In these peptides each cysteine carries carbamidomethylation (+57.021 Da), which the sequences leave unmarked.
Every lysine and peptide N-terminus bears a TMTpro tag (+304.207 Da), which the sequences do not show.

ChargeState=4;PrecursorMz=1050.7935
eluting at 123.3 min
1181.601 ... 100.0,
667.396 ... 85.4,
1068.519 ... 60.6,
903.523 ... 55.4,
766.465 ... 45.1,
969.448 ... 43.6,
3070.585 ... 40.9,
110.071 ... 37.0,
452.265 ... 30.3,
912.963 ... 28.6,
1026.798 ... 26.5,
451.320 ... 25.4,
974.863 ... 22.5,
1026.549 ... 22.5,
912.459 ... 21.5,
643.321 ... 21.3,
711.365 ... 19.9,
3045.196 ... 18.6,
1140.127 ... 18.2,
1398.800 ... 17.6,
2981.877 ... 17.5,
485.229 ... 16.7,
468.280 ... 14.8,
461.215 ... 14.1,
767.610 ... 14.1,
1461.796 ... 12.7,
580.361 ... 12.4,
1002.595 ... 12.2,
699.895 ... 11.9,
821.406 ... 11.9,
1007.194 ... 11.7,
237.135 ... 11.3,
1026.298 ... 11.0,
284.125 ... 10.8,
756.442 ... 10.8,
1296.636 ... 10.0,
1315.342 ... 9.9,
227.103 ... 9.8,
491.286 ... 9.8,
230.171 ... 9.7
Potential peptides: {"YQDEEVLPPEHIS[Phospho]PQVTNEVLGPELVHVSEK": "99%"}
Modifications: phosphorylation on S13
Theoretical neutral mass: 4199.1325 Da
Intensity explained: 79%
Protein: Disks large homolog 1 (Dlg1, Q811D0)
Protein's organism: Mus musculus
Neutral mass: 4199.145 Da
Peaks accounted for: 110.071 [imm. H], 227.103 [int(PE)], 237.135 [int(VH)], 284.125 [int(GPE)], 451.320 [y1+], 452.265 [y5++], 461.215 [int(PPEH)], 468.280 [b1+], 580.361 [y2+], 667.396 [y3+], 699.895 [y10++], 711.365 [b3+], 756.442 [y11++], 766.465 [y4+], 821.406 [b11++], 903.523 [y5+], 912.459 [b13-H3PO4++], 912.963 [b13-H3PO4++ isotope], 969.448 [b5+], 1002.595 [y6+], 1007.194 [y24+++], 1026.298 [prec-H3PO4++++], 1026.549 [prec-H3PO4++++ isotope], 1026.798 [prec-H3PO4++++ 2nd isotope], 1068.519 [b6+], 1140.127 [y18++], 1181.601 [b7+], 1398.800 [y10+]

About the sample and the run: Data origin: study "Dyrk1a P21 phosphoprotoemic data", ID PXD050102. The sample under study is from Mus musculus. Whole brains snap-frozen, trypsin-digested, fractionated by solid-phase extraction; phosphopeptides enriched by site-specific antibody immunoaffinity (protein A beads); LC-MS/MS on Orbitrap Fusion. Sample conditions: material: whole brain; time: postnatal day 21; extract: phosphopeptide immunoaffinity enrichment. The sample was digested using trypsin. The mass spectrometer used was Orbitrap Fusion, with HCD as the fragmentation method.